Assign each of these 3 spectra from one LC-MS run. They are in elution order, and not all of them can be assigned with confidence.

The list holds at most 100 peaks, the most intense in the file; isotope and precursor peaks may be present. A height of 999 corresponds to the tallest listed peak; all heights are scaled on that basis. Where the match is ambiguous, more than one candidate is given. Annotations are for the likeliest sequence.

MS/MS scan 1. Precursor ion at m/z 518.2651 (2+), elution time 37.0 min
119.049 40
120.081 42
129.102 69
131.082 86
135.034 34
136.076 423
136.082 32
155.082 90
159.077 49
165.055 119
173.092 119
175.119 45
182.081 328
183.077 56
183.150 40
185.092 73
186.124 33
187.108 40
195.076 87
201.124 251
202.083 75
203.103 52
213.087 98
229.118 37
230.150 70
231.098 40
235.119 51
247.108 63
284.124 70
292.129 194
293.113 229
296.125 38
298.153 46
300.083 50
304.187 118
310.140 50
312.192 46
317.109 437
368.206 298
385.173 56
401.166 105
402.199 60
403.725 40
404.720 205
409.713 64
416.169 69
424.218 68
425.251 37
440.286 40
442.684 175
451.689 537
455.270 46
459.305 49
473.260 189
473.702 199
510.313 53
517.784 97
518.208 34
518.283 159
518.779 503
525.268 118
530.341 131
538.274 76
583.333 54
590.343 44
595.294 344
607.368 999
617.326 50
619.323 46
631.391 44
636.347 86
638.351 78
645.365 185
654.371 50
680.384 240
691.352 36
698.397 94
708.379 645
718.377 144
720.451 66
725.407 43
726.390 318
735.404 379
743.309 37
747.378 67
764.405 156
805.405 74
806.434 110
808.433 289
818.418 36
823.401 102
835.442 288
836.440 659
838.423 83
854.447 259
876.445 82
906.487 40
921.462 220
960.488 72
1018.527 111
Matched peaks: 182.081 y1+, 310.140 y2+, 636.347 y5+, 764.405 y6+, 835.442 y7+, 906.487 y8+, 726.390 b7+, 854.447 b8+, 292.129 y2-H2O+, 293.113 y2-NH3+, 619.323 y5-NH3+, 747.378 y6-NH3+, 818.418 y7-NH3+, 409.713 y7-NH3++, 183.077 b2-H2O+, 538.274 b5-H2O+, 595.294 b6-H2O+, 298.153 b6-H2O++, 708.379 b7-H2O+, 836.440 b8-H2O+, 173.092 a2+, 698.397 a7+, 455.270 int(QRGL), 136.076 imm Y
Match: EAAQRGLQY
Posterior probability: 98%
Precursor mass error: +1.1 ppm | Bonds covered: 6 of 8 | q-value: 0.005
Likely interfering peptide: ETAPLTKNY (2+, m/z 518.77): 231.098 b2+, 296.125 y2+, 424.218 y3+, 525.268 y4+, 638.351 y5+, 735.404 y6+

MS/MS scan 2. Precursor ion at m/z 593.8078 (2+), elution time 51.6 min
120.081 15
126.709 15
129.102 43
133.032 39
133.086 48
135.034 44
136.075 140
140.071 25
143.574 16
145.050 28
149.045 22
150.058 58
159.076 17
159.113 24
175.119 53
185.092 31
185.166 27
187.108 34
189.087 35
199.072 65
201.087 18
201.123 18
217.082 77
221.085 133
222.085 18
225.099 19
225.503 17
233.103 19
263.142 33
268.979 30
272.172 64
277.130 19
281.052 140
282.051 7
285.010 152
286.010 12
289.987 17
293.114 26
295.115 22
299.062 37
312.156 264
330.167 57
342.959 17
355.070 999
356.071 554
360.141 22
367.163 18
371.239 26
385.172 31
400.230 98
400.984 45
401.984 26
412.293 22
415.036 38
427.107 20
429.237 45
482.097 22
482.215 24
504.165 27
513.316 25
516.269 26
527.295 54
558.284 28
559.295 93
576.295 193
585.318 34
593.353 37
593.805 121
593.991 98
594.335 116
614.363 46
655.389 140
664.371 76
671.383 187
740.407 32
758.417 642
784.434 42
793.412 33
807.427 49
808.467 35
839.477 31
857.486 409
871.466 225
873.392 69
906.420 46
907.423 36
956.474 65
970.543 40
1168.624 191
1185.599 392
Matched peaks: 175.119 y1+, 272.172 y2+, 371.239 y3+, 655.389 y6+, 784.434 y7+, 871.466 y8+, 970.543 y9+, 217.082 b2+, 199.072 b2-H2O+, 385.172 b4-H2O+, 189.087 a2+, 593.805 precursor++
Match: ESVSEGLNVPR
Posterior probability: 90%
Precursor mass error: +1.8 ppm | Bonds covered: 7 of 10 | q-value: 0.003

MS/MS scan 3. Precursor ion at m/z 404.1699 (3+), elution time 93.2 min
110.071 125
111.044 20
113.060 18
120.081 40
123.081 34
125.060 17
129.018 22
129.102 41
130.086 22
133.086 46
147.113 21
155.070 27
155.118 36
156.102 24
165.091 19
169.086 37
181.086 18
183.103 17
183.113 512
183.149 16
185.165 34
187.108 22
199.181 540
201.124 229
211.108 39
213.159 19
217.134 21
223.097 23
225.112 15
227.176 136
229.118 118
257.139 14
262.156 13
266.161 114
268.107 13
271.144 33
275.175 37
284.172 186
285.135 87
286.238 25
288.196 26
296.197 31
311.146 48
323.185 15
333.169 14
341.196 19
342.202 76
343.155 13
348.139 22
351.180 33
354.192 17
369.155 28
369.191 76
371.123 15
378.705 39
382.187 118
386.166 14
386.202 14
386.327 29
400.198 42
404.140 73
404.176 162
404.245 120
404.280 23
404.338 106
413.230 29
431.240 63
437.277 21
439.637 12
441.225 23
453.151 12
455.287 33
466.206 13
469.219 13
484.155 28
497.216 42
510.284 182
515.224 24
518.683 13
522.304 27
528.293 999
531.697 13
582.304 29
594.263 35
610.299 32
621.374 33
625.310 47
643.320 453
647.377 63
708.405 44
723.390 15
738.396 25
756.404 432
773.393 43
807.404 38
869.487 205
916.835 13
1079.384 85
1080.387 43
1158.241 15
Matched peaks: none made
Match: none found
Seems to contain ions of: EVILIDPFHK (3+, m/z 404.23): 147.113 y1+, 229.118 b2+, 284.172 y2+, 342.202 b3+, 431.240 y3+, 455.287 b4+, 528.293 y4+, 643.320 y5+, 756.404 y6+, 869.487 y7+

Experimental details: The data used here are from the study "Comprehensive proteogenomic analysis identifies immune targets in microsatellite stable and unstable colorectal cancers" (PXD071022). Species: Homo sapiens. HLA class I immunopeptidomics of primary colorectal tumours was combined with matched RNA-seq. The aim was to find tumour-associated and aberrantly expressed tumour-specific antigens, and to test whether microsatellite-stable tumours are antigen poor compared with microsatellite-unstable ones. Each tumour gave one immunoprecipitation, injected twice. Conditions of this sample: material: primary tumor tissue (colon); clinical group: colorectal adenocarcinoma; extract: HLA class I peptides (W6/32 immunoprecipitation). Protease digestion: not performed. Recorded on Orbitrap Ascend.